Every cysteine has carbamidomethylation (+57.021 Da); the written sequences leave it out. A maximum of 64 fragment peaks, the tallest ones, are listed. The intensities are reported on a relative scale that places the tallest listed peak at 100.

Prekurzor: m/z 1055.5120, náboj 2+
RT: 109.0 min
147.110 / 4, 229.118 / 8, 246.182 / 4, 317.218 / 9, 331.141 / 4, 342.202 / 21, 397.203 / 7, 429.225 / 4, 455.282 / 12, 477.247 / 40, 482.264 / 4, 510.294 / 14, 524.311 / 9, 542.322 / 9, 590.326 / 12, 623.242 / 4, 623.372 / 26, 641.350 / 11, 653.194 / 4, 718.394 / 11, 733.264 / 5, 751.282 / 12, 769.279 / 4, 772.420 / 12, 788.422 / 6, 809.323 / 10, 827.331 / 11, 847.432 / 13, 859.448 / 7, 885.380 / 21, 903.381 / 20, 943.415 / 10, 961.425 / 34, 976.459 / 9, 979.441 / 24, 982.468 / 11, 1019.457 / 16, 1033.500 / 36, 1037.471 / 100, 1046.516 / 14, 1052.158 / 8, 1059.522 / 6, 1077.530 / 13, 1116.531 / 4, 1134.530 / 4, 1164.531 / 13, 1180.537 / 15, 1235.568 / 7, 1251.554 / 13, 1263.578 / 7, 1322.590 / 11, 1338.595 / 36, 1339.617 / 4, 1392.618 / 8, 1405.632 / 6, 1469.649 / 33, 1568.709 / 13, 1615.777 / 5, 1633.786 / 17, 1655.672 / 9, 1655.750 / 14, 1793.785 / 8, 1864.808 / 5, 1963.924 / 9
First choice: DLILSVMSAM[+15.9949]GEEQICAVK (75%) / DLILSVM[+15.9949]SAMGEEQICAVK (25%)
Precursor neutral mass: 2109.009 Da
What each peak is (first sequence): y1 (147.11); b2 (229.12); y2 (246.18); y3 (317.22); CAV internal (331.14); b3 (342.20); b4 (455.28); y4 (477.25); b5-H2O (524.31); b5 (542.32); y5 (590.33); b6-H2O (623.37); y6 (718.39); b7 (772.42); y7 (847.43); b8 (859.45); y8 (976.46); y9 (1033.50); p-H2O++ (1046.52); b10-H2O (1059.52); b10 (1077.53); b11-H2O (1116.53); y10 (1180.54); y11 (1251.55); b12 (1263.58); y12 (1338.60); b13 (1392.62); y13 (1469.65); y14 (1568.71); b15-H2O (1615.78); b15 (1633.79); y15 (1655.75); b16 (1793.79); b18 (1963.92)

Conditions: Peptides were generated by digestion with trypsin. Which instrument? TripleTOF 5600.